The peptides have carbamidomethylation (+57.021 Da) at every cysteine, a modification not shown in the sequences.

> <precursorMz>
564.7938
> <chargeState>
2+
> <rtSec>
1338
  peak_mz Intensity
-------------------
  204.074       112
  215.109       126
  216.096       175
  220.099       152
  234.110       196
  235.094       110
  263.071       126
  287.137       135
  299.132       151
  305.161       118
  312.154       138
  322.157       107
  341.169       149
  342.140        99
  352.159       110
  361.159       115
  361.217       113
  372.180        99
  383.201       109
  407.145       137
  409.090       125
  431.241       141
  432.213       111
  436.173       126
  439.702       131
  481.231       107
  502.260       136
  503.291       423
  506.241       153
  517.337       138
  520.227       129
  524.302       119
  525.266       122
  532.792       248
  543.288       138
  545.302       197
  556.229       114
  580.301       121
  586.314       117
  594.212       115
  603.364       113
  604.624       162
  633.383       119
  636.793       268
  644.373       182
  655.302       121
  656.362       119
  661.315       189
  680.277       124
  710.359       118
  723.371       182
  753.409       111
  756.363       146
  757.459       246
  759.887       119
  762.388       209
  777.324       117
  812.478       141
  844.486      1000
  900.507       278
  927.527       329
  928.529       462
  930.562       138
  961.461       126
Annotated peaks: b4-18^2 at 234.11, y2-17 at 287.14, y3 at 432.21, p-64^2 at 532.79, y4 at 545.30, y5 at 644.37, y6 at 757.46, y7 at 844.49, y8-64 at 927.53
Proposed peptide: HM[Oxidation]SLVLQER [99%]
Modified residues: oxidation on M2 | Calculated monoisotopic mass: 1127.5757 Da | Error: -2.4 ppm | Backbone bonds with an ion: 5 of 8 | Neutral mass: 1127.573 Da | Order not shown by the fragments: H1-M2, Q7-R9

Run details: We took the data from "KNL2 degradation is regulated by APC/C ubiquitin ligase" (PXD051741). Sample origin: Arabidopsis thaliana. Experimental condition: extract: IgG bead affinity purification, in-gel tryptic digest. The protein sample was treated with trypsin for digestion. The measurements were made on maXis.